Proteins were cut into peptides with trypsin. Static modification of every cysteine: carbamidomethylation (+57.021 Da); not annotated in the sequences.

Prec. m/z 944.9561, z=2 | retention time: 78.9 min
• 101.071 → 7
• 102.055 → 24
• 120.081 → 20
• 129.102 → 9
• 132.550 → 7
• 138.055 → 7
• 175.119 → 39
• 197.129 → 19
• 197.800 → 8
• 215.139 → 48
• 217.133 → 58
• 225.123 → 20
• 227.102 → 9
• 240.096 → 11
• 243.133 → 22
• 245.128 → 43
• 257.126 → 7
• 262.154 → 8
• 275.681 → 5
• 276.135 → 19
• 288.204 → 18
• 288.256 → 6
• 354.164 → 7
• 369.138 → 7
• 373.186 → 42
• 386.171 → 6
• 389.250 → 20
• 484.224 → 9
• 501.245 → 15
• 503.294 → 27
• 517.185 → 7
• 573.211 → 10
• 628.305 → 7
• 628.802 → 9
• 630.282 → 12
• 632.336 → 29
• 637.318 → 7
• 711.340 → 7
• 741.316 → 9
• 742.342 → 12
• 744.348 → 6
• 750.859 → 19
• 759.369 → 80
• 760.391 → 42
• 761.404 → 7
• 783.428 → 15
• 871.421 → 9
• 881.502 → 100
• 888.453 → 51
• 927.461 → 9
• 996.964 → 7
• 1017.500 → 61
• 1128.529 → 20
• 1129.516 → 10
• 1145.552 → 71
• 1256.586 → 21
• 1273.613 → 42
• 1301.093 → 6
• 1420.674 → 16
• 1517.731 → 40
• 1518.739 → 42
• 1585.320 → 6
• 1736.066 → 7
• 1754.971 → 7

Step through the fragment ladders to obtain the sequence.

A neutral mass of 1887.898 Da follows from the precursor at m/z 944.9561 with charge 2+.

y series read C-terminus first; origin at water plus a proton (19.018):
y1 175.119: +156.101 = R
y2 288.204: +113.085 = L/I
y3 389.250: +101.046 = T
y4 503.294: +114.044 = N
y5 632.336: +129.042 = E
y6 760.391: +128.055 = Q
y7 888.453: +128.062 = Q
y8 1017.500: +129.047 = E
y9 1145.552: +128.052 = Q
y10 1273.613: +128.061 = Q
y11 1420.674: +147.061 = F
y12 1517.731: +97.057 = P
What is left from the last y ion to MH+: 371.17 = an open gap

The b series is read from the N-terminus and starts from a proton (1.007):
b2 243.133: +242.126 = possibly E + L/I, or K + N
b? 744.348: +501.215 = an open gap
b? 1129.516: +385.168 = an open gap

The complement of y 1517.731 lies 129.05 from b 243.133: E

Result: <gap 242.126>EPFQQEQQENTLR, incomplete where a mass is shown. L is written for L/I.

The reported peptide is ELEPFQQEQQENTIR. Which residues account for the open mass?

242.126: EL, 242.127 by calculation
The peptide's calculated mass is 1887.896 Da.

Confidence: 0.99
Assigned peaks:
immonium Q	101.071
a1	102.055
immonium F	120.081
y1	175.119
a2	215.139
int(PF-28)	217.133
b2-18	225.123
int(EP)	227.102
b2	243.133
int(PF)	245.128
int(QQ)	257.126
int(FQ)	276.135
y2	288.204
b3-18	354.164
int(PFQ)	373.186
y3	389.250
int(PFQQ)	501.245
y4	503.294
y10-18(2+)	628.305
y10-17(2+)	628.802
y5	632.336
b6	744.348
y12-17(2+)	750.859
y12(2+)	759.369
y6	760.391
y7-17	871.421
y7	888.453
y8	1017.500
y9-17	1128.529
b9	1129.516
y9	1145.552
y10-17	1256.586
y10	1273.613
y11	1420.674
y12	1517.731
y12+i	1518.739